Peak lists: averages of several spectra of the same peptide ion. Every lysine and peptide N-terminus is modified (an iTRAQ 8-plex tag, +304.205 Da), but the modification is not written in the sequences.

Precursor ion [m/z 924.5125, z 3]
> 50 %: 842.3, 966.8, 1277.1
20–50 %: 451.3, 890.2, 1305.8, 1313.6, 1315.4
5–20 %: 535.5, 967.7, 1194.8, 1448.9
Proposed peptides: {"AITQYLAEEYSEKGEK": 0.90}
Cleavages seen: 4 of 15; Source protein: Glutathione S-transferase F8, chloroplastic (GSTF8, Q96266); Residues the ladder does not order: A1-E8, Y10-E12, K13-E15
Fragment assignments: b9-18 = 1305.8, y1 = 451.3, b8 = 1194.8, y4(2+) = 535.5, y7 = 1448.9

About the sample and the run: The sample is from Arabidopsis thaliana. The method of fragmentation was CID. Fragment masses are of low resolution, good to about 0.5 m/z.